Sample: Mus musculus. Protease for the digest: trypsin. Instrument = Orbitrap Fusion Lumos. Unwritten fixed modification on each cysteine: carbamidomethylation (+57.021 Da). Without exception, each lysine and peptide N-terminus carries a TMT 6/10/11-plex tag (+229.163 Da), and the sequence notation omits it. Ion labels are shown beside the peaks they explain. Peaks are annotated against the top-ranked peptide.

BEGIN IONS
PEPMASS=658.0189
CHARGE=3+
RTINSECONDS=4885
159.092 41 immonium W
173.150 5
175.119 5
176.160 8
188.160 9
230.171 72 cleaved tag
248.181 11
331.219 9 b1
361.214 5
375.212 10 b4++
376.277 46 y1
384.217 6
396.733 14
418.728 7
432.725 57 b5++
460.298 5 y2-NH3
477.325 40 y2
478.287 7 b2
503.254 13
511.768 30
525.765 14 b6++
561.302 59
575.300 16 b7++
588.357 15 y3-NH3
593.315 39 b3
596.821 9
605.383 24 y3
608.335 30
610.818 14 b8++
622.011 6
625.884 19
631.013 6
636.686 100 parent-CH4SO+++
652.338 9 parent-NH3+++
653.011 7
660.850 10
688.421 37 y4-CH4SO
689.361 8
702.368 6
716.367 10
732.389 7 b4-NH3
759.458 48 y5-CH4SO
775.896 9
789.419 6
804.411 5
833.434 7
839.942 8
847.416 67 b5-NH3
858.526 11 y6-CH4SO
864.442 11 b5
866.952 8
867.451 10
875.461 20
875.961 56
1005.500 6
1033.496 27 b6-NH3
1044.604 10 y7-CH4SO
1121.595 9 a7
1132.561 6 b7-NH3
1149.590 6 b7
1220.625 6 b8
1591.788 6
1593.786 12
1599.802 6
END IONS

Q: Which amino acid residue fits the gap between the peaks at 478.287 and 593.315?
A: A difference of 115.028 is observed; it matches aspartate (D), residue mass 115.027.

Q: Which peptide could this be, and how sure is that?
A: TFDRDWVAM(ox)QTK
Probability correct: 0.99